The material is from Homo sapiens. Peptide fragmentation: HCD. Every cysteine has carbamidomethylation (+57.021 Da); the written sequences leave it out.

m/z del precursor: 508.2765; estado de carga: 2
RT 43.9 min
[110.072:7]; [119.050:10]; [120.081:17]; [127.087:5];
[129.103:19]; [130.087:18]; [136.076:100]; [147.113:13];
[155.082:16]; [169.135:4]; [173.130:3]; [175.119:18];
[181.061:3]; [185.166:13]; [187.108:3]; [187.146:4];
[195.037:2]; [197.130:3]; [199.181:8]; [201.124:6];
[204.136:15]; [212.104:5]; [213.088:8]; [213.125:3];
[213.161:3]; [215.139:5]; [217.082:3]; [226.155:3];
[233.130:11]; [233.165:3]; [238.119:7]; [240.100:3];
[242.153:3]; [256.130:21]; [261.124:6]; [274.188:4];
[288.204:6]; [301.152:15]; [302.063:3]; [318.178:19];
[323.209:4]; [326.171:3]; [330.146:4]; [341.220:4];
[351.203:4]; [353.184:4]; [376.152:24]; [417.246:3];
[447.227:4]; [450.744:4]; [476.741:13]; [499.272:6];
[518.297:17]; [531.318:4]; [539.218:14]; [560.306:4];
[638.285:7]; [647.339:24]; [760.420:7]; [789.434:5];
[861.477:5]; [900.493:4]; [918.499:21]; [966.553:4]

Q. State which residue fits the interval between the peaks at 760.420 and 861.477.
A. That is a gap of 101.057, so it matches threonine (T) (residue mass 101.048).

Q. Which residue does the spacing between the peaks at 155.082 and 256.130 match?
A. The gap amounts to 101.048; the matching residue is threonine (T) at residue mass 101.048.

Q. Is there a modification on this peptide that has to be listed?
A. No, there is none to report.

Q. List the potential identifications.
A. PGTLETVNGK
Assignment confidence: very high

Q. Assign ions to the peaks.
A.
127.087 → a_2
129.103 → y_1-H2O
130.087 → y_1-NH3
147.113 → y_1
155.082 → b_2
187.108 → y_2-NH3
204.136 → y_2
238.119 → b_3-H2O
256.130 → b_3
301.152 → y_3-NH3
318.178 → y_3
351.203 → b_4-H2O
417.246 → y_4
450.744 → y_9-H2O(2+)
499.272 → precursor-H2O(2+)
518.297 → y_5
647.339 → y_6
760.420 → y_7
861.477 → y_8
900.493 → y_9-H2O
918.499 → y_9

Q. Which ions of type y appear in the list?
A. y1, y2, y3, y4, y5, y6, y7, y8 and y9.

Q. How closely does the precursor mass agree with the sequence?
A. Error +3.8 ppm vs. calculated m/z 508.2746.

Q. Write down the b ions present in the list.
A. b2 and b3.

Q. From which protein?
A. Synaptotagmin-16 (SYT16, Q17RD7), residues 163 to 172.